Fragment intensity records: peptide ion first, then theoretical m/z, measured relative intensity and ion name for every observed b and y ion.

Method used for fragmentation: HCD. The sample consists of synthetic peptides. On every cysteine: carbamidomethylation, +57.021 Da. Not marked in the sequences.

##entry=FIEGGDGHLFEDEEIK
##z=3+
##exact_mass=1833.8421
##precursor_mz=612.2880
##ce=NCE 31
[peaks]
147.113|44 <y1>
260.197|48 <y2>
261.160|47 <b2>
389.239|8 <y3>
390.202|4 <b3>
518.282|23 <y4>
580.285|14 <y9^2>
608.796|14 <y10^2>
633.309|15 <y5>
694.820|11 <y12^2>
723.331|58 <y13^2>
762.352|18 <y6>
787.852|100 <y14^2>
813.353|13 <b8>
844.394|14 <y15^2>
909.420|48 <y7>
1022.504|34 <y8>
1159.563|4 <y9>
1216.584|4 <y10>
1445.654|2 <y13>
1446.617|1 <b13>
END

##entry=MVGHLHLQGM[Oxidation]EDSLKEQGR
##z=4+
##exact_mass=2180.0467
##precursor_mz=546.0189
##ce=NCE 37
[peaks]
175.119|8 <y1>
231.116|17 <b2>
232.140|14 <y2>
288.138|2 <b3>
309.172|31 <y5^2>
338.173|4 <b6^2>
360.199|45 <y3>
365.714|8 <y6^2>
409.230|30 <y7^2>
425.197|6 <b4>
458.745|4 <b8^2>
466.743|14 <y8^2>
487.255|5 <b9^2>
489.242|100 <y4>
531.265|7 <y9^2>
538.281|7 <b5>
548.598|3 <y14^3>
560.773|3 <b10^2>
586.293|4 <y15^3>
604.782|3 <y10^2>
617.337|85 <y5>
625.294|1 <b11^2>
631.979|2 <y16^3>
633.293|16 <y11^2>
650.987|10 <y17^3>
675.340|12 <b6>
682.808|2 <b12^2>
684.009|5 <y18^3>
697.322|5 <y12^2>
726.324|2 <b13^2>
730.421|21 <y6>
753.865|11 <y13^2>
788.424|5 <b7>
817.453|32 <y7>
822.394|15 <y14^2>
878.936|5 <y15^2>
916.482|4 <b8>
932.480|17 <y8>
947.465|2 <y16^2>
1061.522|10 <y9>
1265.579|5 <y11>
1393.638|2 <y12>
1506.722|1 <y13>
END

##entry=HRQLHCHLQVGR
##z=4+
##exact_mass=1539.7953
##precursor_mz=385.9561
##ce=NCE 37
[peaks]
147.587|7 <b2^2>
166.108|2 <y3^2>
175.119|63 <y1>
211.617|10 <b3^2>
232.140|62 <y2>
268.159|7 <b4^2>
294.167|37 <b2>
323.824|2 <b7^3>
331.209|100 <y3>
336.688|44 <b5^2>
355.209|4 <y6^2>
404.205|4 <b9^3>
416.703|25 <b6^2>
422.226|23 <b3>
435.224|4 <y7^2>
459.267|92 <y4>
485.233|21 <b7^2>
503.754|4 <y8^2>
535.310|51 <b4>
572.352|43 <y5>
655.338|10 <b10^2>
672.369|66 <b5>
709.410|10 <y6>
832.399|16 <b6>
869.441|8 <y7>
END

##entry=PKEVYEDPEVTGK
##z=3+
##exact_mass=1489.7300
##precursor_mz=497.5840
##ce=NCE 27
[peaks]
147.113|2 <y1>
204.134|5 <y2>
226.155|5 <b2>
305.182|15 <y3>
309.168|3 <b5^2>
315.676|100 <y6^2>
355.198|5 <b3>
373.190|12 <y7^2>
373.690|11 <b6^2>
404.250|17 <y4>
431.203|48 <b7^2>
454.266|8 <b4>
479.729|2 <b8^2>
519.243|1 <y9^2>
533.293|14 <y5>
544.251|3 <b9^2>
617.329|8 <b5>
630.346|70 <y6>
697.346|2 <y12^2>
745.373|17 <y7>
746.372|13 <b6>
861.399|17 <b7>
874.415|6 <y8>
1087.494|2 <b9>
END

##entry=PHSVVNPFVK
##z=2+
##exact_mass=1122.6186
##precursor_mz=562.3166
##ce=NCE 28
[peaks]
147.113|38 <y1>
235.119|100 <b2>
246.181|11 <y2>
317.669|5 <b6^2>
322.151|5 <b3>
366.195|11 <b7^2>
393.250|2 <y3>
421.219|4 <b4>
439.730|2 <b8^2>
490.302|18 <y4>
513.790|71 <y9^2>
520.288|5 <b5>
604.345|10 <y5>
634.331|22 <b6>
703.414|10 <y6>
802.482|11 <y7>
878.452|12 <b8>
889.514|89 <y8>
977.520|7 <b9>
1026.573|7 <y9>
END

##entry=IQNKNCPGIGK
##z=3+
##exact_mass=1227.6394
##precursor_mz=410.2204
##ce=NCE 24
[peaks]
147.113|4 <y1>
204.134|21 <y2>
236.150|9 <y5^2>
242.150|21 <b2>
299.669|1 <b5^2>
316.165|3 <y6^2>
317.218|4 <y3>
374.240|9 <y4>
379.684|4 <b6^2>
437.234|10 <y8^2>
471.293|44 <y5>
494.256|100 <y9^2>
558.285|61 <y10^2>
598.331|3 <b5>
631.323|9 <y6>
745.366|17 <y7>
758.361|3 <b6>
873.461|3 <y8>
912.436|1 <b8>
END

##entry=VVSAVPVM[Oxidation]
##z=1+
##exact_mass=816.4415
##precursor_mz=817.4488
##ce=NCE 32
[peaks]
166.053|24 <y1>
199.144|7 <b2>
265.122|10 <y2>
286.176|3 <b3>
357.213|27 <b4>
362.174|100 <y3>
456.282|3 <b5>
461.243|4 <y4>
END

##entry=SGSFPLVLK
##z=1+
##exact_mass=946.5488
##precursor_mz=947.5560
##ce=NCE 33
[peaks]
147.113|10 <y1>
232.093|16 <b3>
260.197|21 <y2>
359.265|31 <y3>
379.161|12 <b4>
472.349|4 <y4>
476.214|23 <b5>
569.402|100 <y5>
589.298|30 <b6>
688.366|20 <b7>
716.471|9 <y6>
801.451|4 <b8>
803.503|3 <y7>
END

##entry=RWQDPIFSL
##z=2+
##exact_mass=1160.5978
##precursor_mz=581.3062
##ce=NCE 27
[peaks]
132.102|20 <y1>
219.134|53 <y2>
342.167|12 <b5^2>
366.202|12 <y3>
472.243|6 <b7^2>
515.759|5 <b8^2>
586.273|28 <b4>
683.326|18 <b5>
796.410|100 <b6>
943.478|59 <b7>
1030.510|11 <b8>
END